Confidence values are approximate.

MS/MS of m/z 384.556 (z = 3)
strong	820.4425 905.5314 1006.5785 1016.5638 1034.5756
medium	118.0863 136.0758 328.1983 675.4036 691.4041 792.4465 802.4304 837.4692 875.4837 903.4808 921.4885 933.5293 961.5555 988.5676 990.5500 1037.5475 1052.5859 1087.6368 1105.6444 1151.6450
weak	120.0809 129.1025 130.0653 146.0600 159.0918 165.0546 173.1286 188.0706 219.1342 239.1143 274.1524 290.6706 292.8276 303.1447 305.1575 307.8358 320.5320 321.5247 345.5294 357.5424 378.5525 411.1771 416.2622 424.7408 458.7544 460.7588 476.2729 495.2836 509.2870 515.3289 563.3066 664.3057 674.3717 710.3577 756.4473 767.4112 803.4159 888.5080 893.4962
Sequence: YRRSKEITV 99%
PTMs: none
Explained intensity: 57%
Bonds covered: 6 of 8
Observed mass: 1150.646 Da
Order taken from the database: Y1-R3
Peaks accounted for: {"1016.56": "b8-H2O", "1006.58": "a8", "905.53": "a7", "820.44": "b6", "1034.58": "b8", "802.43": "b6-H2O", "933.53": "b7", "691.40": "b5", "792.45": "a6", "136.08": "Y immonium", "118.09": "y1", "219.13": "y2", "674.37": "b5-NH3", "378.55": "precursor-H2O+++", "803.42": "b6-NH3", "458.75": "b7-NH3++", "476.27": "b3", "303.14": "b2-NH3", "563.31": "b4"}

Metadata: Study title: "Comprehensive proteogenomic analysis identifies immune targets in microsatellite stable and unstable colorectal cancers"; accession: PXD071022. Sampled organism(s): Homo sapiens. Sample details: material: primary tumor tissue (colon); clinical group: colorectal adenocarcinoma; extract: HLA class I peptides (W6/32 immunoprecipitation). Enzyme field: none; sample not digested. MS used: Orbitrap Ascend.